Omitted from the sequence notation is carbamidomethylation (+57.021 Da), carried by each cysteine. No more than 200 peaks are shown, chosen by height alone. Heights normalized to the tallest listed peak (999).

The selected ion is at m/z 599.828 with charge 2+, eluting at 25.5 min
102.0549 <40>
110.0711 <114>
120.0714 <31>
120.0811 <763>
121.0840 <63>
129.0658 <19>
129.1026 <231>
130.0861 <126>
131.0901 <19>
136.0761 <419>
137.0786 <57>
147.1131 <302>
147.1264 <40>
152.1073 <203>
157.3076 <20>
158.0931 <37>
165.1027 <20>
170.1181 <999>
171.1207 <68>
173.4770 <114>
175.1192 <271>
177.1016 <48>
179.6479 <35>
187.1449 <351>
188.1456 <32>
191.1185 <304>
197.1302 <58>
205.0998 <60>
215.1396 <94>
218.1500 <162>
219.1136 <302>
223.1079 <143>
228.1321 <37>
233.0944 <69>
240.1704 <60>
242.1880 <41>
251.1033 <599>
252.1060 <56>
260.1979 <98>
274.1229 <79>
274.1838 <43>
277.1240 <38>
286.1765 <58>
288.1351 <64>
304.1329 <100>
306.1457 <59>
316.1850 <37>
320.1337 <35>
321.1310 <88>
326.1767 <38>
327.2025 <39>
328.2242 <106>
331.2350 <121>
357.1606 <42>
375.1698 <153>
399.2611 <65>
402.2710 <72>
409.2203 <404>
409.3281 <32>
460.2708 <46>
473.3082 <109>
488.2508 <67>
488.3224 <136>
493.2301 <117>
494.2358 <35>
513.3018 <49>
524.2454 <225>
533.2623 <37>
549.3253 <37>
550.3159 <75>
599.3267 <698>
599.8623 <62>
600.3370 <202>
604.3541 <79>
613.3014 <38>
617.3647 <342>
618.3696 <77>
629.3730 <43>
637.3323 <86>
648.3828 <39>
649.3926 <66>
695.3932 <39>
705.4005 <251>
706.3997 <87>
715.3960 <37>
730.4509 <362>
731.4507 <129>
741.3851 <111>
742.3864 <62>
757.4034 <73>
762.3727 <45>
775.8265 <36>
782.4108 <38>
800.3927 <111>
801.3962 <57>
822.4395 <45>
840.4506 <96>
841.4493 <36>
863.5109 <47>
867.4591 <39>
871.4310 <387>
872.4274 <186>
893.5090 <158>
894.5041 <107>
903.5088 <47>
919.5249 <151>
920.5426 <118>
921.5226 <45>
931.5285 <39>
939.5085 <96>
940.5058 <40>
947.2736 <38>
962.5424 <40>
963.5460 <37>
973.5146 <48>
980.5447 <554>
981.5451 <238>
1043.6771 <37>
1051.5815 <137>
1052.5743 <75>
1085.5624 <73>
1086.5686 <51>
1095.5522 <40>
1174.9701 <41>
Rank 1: FASYIEK[+86.0368]VR, probable
Modified residues: hydroxyisobutyrylation on K7
Intensity explained: 31%
Bond coverage: 7 of 8
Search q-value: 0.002
Protein: Glial fibrillary acidic protein (Gfap, P03995)
Protein's organism: Mus musculus
Order not fixed by the main ion series: K7-V8
Assigned peaks: y1 (175.1192) | y3 (488.3224) | y4 (617.3647) | y5 (730.4509) | y6 (893.5090) | y7 (980.5447) | y8 (1051.5815) | b2 (219.1136) | b3 (306.1457) | y1-NH3 (158.0931) | y7-H2O (962.5424) | b3-H2O (288.1351) | a2 (191.1185) | internal SYIE (493.2301) | immonium E (102.0549) | immonium F (120.0811) | immonium Y (136.0761) | immonium F M+1 (121.0840) | immonium Y M+1 (137.0786) | internal SYIE M+1 (494.2358) | y4 M+1 (618.3696) | y5 M+1 (731.4507) | y7-H2O M+1 (963.5460) | y7 M+1 (981.5451)

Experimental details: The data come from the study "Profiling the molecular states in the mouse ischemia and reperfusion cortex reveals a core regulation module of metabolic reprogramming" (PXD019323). The origin of the sample is Mus musculus. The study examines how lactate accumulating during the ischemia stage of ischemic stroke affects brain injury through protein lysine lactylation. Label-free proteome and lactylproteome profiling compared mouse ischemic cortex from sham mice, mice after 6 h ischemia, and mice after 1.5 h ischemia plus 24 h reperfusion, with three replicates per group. Protein digestion was performed with trypsin. Tandem mass spectra were obtained on Q Exactive Plus by means of HCD fragmentation.